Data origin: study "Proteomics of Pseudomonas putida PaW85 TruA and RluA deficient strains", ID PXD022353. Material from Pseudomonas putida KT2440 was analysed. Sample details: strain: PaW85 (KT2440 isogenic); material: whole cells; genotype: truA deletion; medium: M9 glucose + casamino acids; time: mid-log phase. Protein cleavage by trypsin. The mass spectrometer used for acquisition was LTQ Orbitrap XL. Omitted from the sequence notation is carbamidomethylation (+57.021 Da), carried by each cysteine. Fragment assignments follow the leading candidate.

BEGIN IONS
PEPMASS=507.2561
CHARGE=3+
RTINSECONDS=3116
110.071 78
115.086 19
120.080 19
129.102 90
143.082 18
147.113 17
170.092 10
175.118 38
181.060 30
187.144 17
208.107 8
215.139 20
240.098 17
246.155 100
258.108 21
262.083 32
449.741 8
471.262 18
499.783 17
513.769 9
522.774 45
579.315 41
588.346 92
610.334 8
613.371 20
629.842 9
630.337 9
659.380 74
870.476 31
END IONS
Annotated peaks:
y5	588.346
y1-H2O	129.102
y6	659.380
y9 2+	522.774
y10 2+	579.315
b2	262.083
int. AGE	258.108
int. AGE-H2O	240.098
y1	147.113
y11 2+	629.842
y9-H2O 2+	513.769
y8-NH3 2+	449.741
Leading candidate: NM[Oxidation]TIEQQAGEVRK, high, 99%
Mods: oxidation on M2
Chemical formula: C61H106N20O23S
Monoisotopic mass: 1518.7460 Da
Explained intensity: 50%
Bonds covered: 6 of 12
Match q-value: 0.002
Organism: Pseudomonas putida
Precursor neutral mass: 1518.746 Da